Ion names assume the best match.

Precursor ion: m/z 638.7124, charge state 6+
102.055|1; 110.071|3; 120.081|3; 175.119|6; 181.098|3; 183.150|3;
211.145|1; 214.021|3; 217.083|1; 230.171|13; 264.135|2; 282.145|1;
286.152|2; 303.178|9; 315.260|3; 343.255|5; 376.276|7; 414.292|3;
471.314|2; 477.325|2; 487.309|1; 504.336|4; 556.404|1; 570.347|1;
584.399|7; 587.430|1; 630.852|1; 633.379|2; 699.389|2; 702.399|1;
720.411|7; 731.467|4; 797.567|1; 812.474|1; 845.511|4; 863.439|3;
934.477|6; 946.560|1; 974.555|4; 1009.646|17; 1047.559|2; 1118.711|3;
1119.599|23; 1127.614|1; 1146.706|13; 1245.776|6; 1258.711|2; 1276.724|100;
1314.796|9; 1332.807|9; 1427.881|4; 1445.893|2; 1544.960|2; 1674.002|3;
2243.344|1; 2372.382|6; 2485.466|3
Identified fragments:
ion	m/z
y1 +K[TMT6plex]	376.276
y2 +Q	504.336
y3 +E	633.379
y4 +S	720.411
b1 +[TMT6plex]-K[TMT6plex]	587.430
b3 +PL	797.567
b5 +PD	1009.646
b6 +H	1146.706
b7 +V	1245.776
b8 +S	1332.807
b9 +I	1445.893
b10 +V	1544.960
b11 +E	1674.002
b14 +PK[TMT6plex]D	2243.344
b15 +E	2372.382
b16 +I	2485.466
y2-NH3	487.309
y4-H2O	702.399
b8-H2O	1314.796
b9-H2O	1427.881
a6	1118.711
internal PK[TMT6plex]D	570.347
internal EPK[TMT6plex]D	699.389
internal PK[TMT6plex]DEI	812.474
imm(E)	102.055
imm(H)	110.071
cleaved tag	230.171
Match: [TMT6plex]-K[TMT6plex]PLPDHVSIVEPK[TMT6plex]DEILPTTPISEQK[TMT6plex]
Conf.: almost certain
Molecular formula: C163[13C]16H296N36[15N]4O50 | Calculated mass: 3826.2267 Da | Error: +1.1 ppm | Cleavages seen: 16 of 25 | From protein: Small ribosomal subunit protein uS3 (RPS3, P23396) | Species: Homo sapiens | Precursor neutral mass: 3826.231 Da

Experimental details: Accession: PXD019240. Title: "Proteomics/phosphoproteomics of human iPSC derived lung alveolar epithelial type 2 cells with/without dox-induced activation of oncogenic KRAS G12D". The sample originates from Homo sapiens. Recorded for this sample: strain: iPSC line with NKX2-1 GFP and SFTPC tdTomato reporters; material: iPSC-derived alveolar epithelial type 2 cells; genotype: doxycycline-inducible KRAS G12D in AAVS1; extract: whole proteome; tmt mix: doxycycline vs vehicle. Peptides were produced with trypsin as the protease. The measurements were made on Q Exactive HF-X. Where isotope peaks gave a fragment's charge, it was converted to its singly charged m/z.